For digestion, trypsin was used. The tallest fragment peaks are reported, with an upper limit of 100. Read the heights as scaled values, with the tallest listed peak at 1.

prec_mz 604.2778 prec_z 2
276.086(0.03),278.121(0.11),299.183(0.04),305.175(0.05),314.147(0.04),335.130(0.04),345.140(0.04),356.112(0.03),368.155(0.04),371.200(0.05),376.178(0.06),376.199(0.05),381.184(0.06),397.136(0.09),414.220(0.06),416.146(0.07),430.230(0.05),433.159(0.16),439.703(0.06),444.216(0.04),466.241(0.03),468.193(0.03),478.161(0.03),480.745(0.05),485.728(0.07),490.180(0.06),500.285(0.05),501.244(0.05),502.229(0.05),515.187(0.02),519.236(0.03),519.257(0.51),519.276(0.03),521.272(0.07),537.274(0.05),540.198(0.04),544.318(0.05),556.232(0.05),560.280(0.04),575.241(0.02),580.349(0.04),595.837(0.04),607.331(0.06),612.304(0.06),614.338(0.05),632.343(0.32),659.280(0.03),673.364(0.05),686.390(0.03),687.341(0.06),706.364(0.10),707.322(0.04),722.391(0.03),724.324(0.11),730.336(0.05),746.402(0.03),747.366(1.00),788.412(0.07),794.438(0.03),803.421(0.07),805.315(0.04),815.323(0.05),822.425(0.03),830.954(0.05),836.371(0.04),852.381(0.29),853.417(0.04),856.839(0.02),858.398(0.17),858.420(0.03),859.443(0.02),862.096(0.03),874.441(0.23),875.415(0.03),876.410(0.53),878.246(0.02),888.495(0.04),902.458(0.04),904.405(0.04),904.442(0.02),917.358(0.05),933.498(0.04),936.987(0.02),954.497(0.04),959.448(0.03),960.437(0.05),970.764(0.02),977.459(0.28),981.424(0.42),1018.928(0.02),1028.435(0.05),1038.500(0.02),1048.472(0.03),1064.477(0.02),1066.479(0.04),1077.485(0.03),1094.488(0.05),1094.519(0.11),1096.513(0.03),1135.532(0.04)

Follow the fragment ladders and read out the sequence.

For precursor m/z 604.2778 and charge 2+: neutral mass 1206.541 Da.

Reading from the C-terminal end, the y series starts at water plus a proton (19.018):
y? 519.257: +500.239 = a stretch that the mass alone does not identify
y? 632.343: +113.086 = L/I
y? 747.366: +115.023 = D
y? 876.410: +129.044 = E
y? 977.459: +101.049 = T
y? 1064.477: +87.018 = S
MH+ - last y ion: 143.07 = T with the terminal +42.01

Sequence with mass gaps: (+42.01)-TSTEDL[500.239 Da]. Leu and Ile weigh the same, so both are written L.

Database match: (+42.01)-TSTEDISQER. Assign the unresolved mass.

SQER weighs 500.234, for the gap of 500.239.
Calculated mass 1206.536 Da; observed 1206.541 Da.

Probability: 0.99
Interpreted peaks: 747.366: y6, 876.410: y7, 519.257: y4, 632.343: y5, 977.459: y8, 858.398: y7-18, 433.159: STED internal, 414.220: y3-18, 730.336: y6-17, 501.244: y4-18, 502.229: y4-17, 614.338: y5-18, 960.437: y8-17, 345.140: SQE internal, 904.405: b8, 959.448: y8-18, 1064.477: y9